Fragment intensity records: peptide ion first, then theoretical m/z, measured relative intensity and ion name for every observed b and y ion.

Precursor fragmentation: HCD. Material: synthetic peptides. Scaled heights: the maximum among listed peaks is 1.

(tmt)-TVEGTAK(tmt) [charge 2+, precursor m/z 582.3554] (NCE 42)
376.276;1.000 [y1]
331.218;0.700 [b1]
605.382;0.590 [y4]
734.425;0.440 [y5]
559.329;0.340 [b3]
833.493;0.310 [y6]
430.286;0.290 [b2]
447.313;0.270 [y2]
717.398;0.260 [b5]
616.350;0.210 [b4]
788.435;0.210 [b6]
548.361;0.200 [y3]

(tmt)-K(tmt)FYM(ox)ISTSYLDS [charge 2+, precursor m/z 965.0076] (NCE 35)
716.899;1.000 [b8 2+]
622.859;0.784 [b6 2+]
673.383;0.765 [b7 2+]
587.428;0.373 [b1]
897.560;0.353 [b3]
912.486;0.274 [b11 2+]
798.431;0.255 [b9 2+]
1044.595;0.255 [b4]
734.497;0.177 [b2]
221.077;0.157 [y2]
1157.679;0.157 [b5]
1244.711;0.137 [b6]
854.973;0.078 [b10 2+]
1345.759;0.078 [b7]
1432.791;0.078 [b8]
497.224;0.039 [y4]
1595.854;0.020 [b9]

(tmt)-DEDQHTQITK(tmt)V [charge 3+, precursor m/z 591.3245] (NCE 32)
576.392;1.000 [y3]
589.267;0.910 [b3]
717.325;0.710 [b4]
478.220;0.600 [b6 2+]
689.476;0.600 [y4]
817.534;0.550 [y5]
427.696;0.530 [b5 2+]
542.249;0.510 [b7 2+]
918.582;0.410 [y6]
475.344;0.220 [y2]
598.791;0.180 [b8 2+]
854.384;0.170 [b5]
592.353;0.120 [y8 2+]
528.324;0.090 [y7 2+]
345.197;0.070 [b1]

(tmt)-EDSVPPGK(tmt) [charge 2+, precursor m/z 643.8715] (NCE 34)
627.403;1.000 [y4]
660.340;0.490 [b4]
474.240;0.380 [b2]
561.272;0.240 [b3]
813.503;0.170 [y6]
530.350;0.140 [y3]
359.213;0.100 [b1]
433.297;0.060 [y2]
376.276;0.050 [y1]
928.530;0.050 [y7]
314.205;0.040 [y4 2+]
726.471;0.040 [y5]
757.393;0.040 [b5]

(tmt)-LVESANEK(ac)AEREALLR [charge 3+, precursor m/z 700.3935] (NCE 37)
175.119;1.000 [y1]
972.520;1.000 [b7]
343.254;0.510 [b1]
564.330;0.240 [y9 2+]
571.365;0.230 [b3]
472.324;0.220 [y4]
442.323;0.200 [b2]
658.397;0.200 [b4]
729.434;0.180 [b5]
379.238;0.150 [y6 2+]
843.477;0.150 [b6]
601.367;0.140 [y5]
963.031;0.130 [b15 2+]
288.203;0.090 [y2]
764.908;0.090 [y13 2+]
906.489;0.090 [b14 2+]
849.947;0.080 [b13 2+]
878.963;0.070 [y15 2+]
401.287;0.060 [y3]
814.428;0.050 [b12 2+]
749.907;0.040 [b11 2+]
757.468;0.040 [y6]
829.429;0.040 [y14 2+]

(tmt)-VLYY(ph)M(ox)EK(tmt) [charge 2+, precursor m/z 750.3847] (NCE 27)
329.239;1.000 [b1]
442.323;0.530 [b2]
1171.531;0.410 [y6]
376.276;0.370 [y1]
1058.447;0.270 [y5]
605.386;0.170 [b3]
1124.494;0.110 [b6]
895.383;0.090 [y4]
505.318;0.060 [y2]
586.269;0.060 [y6 2+]
652.354;0.060 [y3]
848.416;0.060 [b4]
995.451;0.040 [b5]

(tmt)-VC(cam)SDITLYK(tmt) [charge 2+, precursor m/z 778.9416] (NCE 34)
376.276;1.000 [y1]
691.328;0.990 [b4]
329.239;0.490 [b1]
866.555;0.440 [y5]
539.339;0.400 [y2]
753.471;0.400 [y4]
1228.645;0.390 [y8]
905.460;0.300 [b6]
804.412;0.290 [b5]
1018.544;0.250 [b7]
1068.614;0.220 [y7]
489.269;0.190 [b2]
652.423;0.160 [y3]
1181.607;0.160 [b8]
576.301;0.080 [b3]